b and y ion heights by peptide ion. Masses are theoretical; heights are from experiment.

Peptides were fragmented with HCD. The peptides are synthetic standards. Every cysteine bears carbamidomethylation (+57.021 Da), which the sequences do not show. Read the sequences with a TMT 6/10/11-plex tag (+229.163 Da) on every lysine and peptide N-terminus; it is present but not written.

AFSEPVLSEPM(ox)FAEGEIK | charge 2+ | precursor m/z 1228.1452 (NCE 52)
301.207	100 "b1"
376.276	26 "y1"
448.276	50 "b2"
489.360	8 "y2"
535.308	30 "b3"
664.350	23 "b4"
675.424	4 "y4"
761.403	11 "b5"
860.472	5 "b6"

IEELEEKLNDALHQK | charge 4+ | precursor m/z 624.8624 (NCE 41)
321.200	37 "y3++"
343.254	8 "b1"
376.276	40 "y1"
377.742	2 "y4++"
413.261	3 "y5++"
472.297	9 "b2"
504.334	72 "y2"
601.339	22 "b3"
641.393	29 "y3"
665.038	1 "b13+++"
665.387	26 "b7++"
714.424	15 "b4"
721.929	9 "b8++"
754.477	5 "y4"
778.950	7 "b9++"
825.514	3 "y5"
836.464	100 "b10++"
843.466	11 "b5"
871.982	43 "b11++"
928.524	13 "b12++"
940.541	2 "y6"
972.509	6 "b6"
1054.584	2 "y7"

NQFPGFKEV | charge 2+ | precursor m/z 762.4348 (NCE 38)
344.213	51 "b1"
453.268	4 "y6++"
472.272	90 "b2"
604.387	20 "y3"
619.340	65 "b3"
639.374	14 "b7++"
703.895	17 "b8++"
716.393	2 "b4"
751.455	10 "y4"
773.414	7 "b5"
808.477	13 "y5"
905.529	100 "y6"
920.483	7 "b6"
1052.598	15 "y7"
1180.656	6 "y8"

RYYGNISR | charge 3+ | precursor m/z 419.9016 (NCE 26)
175.119	53 "y1"
193.639	33 "b1++"
262.151	42 "y2"
275.171	18 "b2++"
375.235	22 "y3"
385.213	22 "b4++"
442.235	58 "b5++"
489.278	38 "y4"
498.777	54 "b6++"
542.293	100 "b7++"
546.299	80 "y5"
709.363	23 "y6"
883.462	17 "b5"

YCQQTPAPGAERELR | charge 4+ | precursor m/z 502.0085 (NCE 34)
175.119	12 "y1"
288.203	12 "y2"
365.868	5 "y10+++"
399.551	1 "y11+++"
417.246	1 "y3"
464.254	26 "y8++"
499.773	9 "y9++"
548.299	100 "y10++"
553.264	33 "b2"
573.347	1 "y4"
598.823	31 "y11++"
662.852	15 "y12++"
681.323	8 "b3"
726.881	5 "y13++"
809.381	3 "b4"
927.501	2 "y8"

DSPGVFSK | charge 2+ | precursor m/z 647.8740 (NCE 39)
345.197	100 "b1"
376.276	31 "y1"
432.229	45 "b2"
463.308	35 "y2"
529.282	2 "b3"
586.303	40 "b4"
610.376	38 "y3"
685.372	25 "b5"
709.445	7 "y4"
766.466	10 "y5"
832.440	11 "b6"
863.519	26 "y6"
919.472	5 "b7"
950.551	16 "y7"

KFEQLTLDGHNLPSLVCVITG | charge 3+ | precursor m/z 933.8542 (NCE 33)
177.087	20 "y2"
290.171	7 "y3"
294.218	2 "b1++"
432.273	4 "b3++"
496.302	5 "b4++"
552.845	8 "b5++"
587.428	4 "b1"
603.368	8 "b6++"
659.910	5 "b7++"
717.424	28 "b8++"
745.935	14 "b9++"
814.464	30 "b10++"
871.486	80 "b11++"
928.028	100 "b12++"
976.554	4 "b13++"
1020.070	9 "b14++"
1076.612	16 "b15++"
1104.682	4 "b5"
1126.146	22 "b16++"
1205.729	3 "b6"
1206.161	11 "b17++"
1255.696	6 "b18++"
1433.840	7 "b8"

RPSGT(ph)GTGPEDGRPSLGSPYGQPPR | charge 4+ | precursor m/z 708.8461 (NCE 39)
175.119	54 "y1"
193.639	11 "b1++"
242.166	4 "b2++"
272.172	21 "y2"
285.682	9 "b3++"
314.192	17 "b4++"
369.224	80 "y3"
386.271	25 "b1"
407.714	12 "y7++"
497.283	11 "y4"
554.305	64 "y5"
627.378	13 "b4"
706.376	7 "y13++"
717.368	45 "y6"
734.886	100 "y14++"
792.400	21 "y15++"
814.421	58 "y7"
856.921	11 "y16++"
901.453	10 "y8"
905.448	20 "y17++"
933.958	10 "y18++"
958.474	31 "y9"
1012.993	11 "y20++"
1071.558	12 "y10"
1158.590	11 "y11"
1255.643	41 "y12"